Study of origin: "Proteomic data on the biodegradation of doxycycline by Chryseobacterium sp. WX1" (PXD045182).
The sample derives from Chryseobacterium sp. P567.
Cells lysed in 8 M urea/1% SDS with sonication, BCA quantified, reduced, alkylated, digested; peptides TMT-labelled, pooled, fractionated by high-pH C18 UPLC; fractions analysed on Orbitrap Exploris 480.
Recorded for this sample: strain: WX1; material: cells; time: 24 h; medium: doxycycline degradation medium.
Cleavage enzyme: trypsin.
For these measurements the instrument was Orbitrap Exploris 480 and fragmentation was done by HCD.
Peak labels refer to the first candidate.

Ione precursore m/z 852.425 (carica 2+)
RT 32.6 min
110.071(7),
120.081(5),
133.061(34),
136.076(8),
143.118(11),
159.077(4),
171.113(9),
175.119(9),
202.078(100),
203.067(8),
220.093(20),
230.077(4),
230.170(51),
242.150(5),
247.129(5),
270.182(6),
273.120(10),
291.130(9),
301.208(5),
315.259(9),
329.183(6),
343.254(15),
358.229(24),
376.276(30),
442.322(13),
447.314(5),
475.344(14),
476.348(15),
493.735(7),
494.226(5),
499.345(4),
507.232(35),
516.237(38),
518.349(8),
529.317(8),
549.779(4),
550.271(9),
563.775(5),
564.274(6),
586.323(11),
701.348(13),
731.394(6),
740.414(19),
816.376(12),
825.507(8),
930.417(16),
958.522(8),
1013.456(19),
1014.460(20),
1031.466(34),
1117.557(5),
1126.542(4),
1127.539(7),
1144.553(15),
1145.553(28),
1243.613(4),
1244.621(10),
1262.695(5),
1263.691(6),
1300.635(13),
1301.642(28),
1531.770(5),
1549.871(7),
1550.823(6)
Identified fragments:
  133.06 y1+
  220.09 y2+
  291.13 y3+
  358.23 b1+
  586.32 b3+
  701.35 b4+
  816.38 b5+
  930.42 b6+
  1031.47 b7+
  1144.55 b8+
  1243.61 b9+
  1300.64 b10+
  203.07 y2-NH3+
  273.12 y3-H2O+
  1013.46 b7-H2O+
  1126.54 b8-H2O+
  242.15 internal GIA
  270.18 internal LVG
  329.18 internal NTL
  230.17 intact tag
  1014.46 b7-H2O+ M+1
Call: [+229.1629]-QPMDDNTLVGIASN
How sure: 0.99
Close rivals: -
PTMs: a TMT 6/10/11-plex tag on the N-terminus | Theoretical neutral mass: 1702.8399 Da | Matched intensity: 38% | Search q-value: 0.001 | Stretches of unproven order: P2-M3